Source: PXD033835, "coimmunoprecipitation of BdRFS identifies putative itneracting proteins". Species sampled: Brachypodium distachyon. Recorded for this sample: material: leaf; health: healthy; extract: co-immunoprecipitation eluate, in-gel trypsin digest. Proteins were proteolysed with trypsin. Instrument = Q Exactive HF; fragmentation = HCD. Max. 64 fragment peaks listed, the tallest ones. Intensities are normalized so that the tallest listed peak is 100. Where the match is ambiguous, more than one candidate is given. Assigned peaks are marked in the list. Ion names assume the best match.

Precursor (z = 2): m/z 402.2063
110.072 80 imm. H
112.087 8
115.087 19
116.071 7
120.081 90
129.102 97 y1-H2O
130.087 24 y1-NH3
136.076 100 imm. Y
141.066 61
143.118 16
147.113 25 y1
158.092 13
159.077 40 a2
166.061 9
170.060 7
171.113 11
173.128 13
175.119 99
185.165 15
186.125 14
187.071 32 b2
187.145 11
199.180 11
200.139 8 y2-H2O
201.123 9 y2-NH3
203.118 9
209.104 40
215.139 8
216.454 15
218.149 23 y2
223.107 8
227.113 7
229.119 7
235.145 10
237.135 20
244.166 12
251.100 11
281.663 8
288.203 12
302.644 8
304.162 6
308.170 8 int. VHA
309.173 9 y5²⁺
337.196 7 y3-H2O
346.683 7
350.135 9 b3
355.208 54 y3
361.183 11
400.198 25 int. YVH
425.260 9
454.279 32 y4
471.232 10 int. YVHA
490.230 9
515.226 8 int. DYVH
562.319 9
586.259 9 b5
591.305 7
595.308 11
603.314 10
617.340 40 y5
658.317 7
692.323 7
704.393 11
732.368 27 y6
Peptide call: ADYVHAK [firm, 99%]
Modifications: none; Chemical formula: C36H54N10O11; Mass error: +0.9 ppm; Intensity explained: 50%; Bonds covered: 6 of 6; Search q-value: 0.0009; From protein: Alpha-galactosidase (LOC100831756, I1I514); Position in protein: 129-135; Observed mass: 802.398 Da; Residues whose order the peaks leave open: none